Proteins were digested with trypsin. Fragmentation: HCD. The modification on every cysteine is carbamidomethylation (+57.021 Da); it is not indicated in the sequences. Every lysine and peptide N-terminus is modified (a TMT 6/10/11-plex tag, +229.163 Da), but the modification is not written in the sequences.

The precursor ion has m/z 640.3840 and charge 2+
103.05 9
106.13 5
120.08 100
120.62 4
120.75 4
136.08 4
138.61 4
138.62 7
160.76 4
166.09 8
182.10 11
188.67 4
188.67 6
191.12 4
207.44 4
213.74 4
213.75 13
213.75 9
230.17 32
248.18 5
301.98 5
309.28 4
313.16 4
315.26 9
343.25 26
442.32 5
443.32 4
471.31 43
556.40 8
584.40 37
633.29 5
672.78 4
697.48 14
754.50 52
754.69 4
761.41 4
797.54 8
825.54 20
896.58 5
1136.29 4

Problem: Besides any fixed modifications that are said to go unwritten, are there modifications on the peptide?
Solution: No modification to report.

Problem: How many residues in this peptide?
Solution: Number of residues: 10.

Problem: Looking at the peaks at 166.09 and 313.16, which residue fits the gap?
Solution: gap=147.07; residue=phenylalanine (F); residue mass=147.07

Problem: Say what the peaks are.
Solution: 166.09 y1 | 313.16 y2 | 343.25 b1 | 471.31 b2 | 584.40 b3 | 697.48 b4 | 754.50 b5 | 825.54 b6 | 896.58 b7 | 315.26 a1 | 443.32 a2 | 556.40 a3 | 797.54 a6 | 120.08 F immonium | 230.17 tag ion

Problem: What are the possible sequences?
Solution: LQLLGAAAFF
Match confidence: 0.99